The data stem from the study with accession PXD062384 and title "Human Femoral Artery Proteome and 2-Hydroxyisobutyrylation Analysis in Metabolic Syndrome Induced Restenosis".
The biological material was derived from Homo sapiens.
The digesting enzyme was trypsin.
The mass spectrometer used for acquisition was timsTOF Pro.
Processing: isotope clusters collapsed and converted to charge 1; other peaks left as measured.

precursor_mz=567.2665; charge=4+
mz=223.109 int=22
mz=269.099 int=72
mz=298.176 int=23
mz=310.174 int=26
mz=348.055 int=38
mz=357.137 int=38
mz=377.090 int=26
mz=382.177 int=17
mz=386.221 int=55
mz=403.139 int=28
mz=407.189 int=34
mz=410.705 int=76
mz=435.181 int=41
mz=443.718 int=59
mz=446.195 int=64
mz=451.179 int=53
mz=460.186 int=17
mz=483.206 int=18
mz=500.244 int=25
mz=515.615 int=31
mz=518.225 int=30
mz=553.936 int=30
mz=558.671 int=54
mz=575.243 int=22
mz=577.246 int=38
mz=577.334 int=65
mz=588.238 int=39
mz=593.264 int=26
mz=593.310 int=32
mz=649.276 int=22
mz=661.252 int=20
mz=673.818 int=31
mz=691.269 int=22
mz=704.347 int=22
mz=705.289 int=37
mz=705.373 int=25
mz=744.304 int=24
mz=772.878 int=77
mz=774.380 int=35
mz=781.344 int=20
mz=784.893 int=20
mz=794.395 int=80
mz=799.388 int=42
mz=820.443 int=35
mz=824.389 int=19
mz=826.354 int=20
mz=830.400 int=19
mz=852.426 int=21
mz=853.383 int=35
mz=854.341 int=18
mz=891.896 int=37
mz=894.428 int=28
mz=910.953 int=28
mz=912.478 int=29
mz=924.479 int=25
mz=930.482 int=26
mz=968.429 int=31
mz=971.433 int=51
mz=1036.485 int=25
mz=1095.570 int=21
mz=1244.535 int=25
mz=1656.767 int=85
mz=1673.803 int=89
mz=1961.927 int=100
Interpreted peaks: 310.174 (y2) | 577.334 (y5) | 820.443 (y7) | 772.878 (y13++) | 1673.803 (y14) | 446.195 (b5) | 593.264 (b6) | 1656.767 (y14-NH3) | 1961.927 (y17-NH3) | 357.137 (b4-H2O) | 575.243 (b6-H2O) | 451.179 (internal GEYT)
Rank 1: GTESAFEGEYTHHKDPGIYK (90%)
Elemental formula: C101H144N26O34 | Error: +1.4 ppm | Matched intensity: 29% | From protein: Methionine-R-sulfoxide reductase B3 (MSRB3, Q8IXL7) | Organism: Homo sapiens | Precursor neutral mass: 2265.037 Da | Order not fixed by the main ion series: G1-A5, G8-H13, K14-D15, P16-I18, Y19-K20